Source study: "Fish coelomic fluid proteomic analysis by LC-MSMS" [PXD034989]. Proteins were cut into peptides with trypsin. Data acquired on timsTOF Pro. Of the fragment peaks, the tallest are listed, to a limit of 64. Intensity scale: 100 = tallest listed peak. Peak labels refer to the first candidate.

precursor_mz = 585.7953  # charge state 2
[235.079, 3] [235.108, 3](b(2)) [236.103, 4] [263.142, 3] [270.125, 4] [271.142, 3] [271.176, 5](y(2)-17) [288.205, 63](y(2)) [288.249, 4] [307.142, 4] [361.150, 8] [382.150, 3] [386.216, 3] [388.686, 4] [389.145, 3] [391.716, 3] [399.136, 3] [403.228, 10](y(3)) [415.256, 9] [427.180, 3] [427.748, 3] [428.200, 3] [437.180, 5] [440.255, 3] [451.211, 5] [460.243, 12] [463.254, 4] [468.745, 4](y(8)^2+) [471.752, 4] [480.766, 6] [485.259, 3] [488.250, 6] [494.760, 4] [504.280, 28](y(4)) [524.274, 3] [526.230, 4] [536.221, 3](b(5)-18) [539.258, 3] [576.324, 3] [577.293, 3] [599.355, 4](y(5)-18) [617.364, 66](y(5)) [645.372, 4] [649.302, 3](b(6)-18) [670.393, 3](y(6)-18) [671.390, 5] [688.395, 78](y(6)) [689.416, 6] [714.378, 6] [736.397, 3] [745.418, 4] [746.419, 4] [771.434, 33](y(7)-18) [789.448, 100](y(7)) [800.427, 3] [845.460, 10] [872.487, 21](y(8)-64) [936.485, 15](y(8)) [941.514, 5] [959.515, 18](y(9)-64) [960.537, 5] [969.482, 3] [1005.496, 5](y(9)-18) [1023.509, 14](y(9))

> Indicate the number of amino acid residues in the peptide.
The peptide is 10 residues long.

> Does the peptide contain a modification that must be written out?
Yes. To be listed: oxidation on M3.

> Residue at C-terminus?
Arginine, symbol R.

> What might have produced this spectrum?
FSM(ox)TALTDLR
Estimated probability: 99%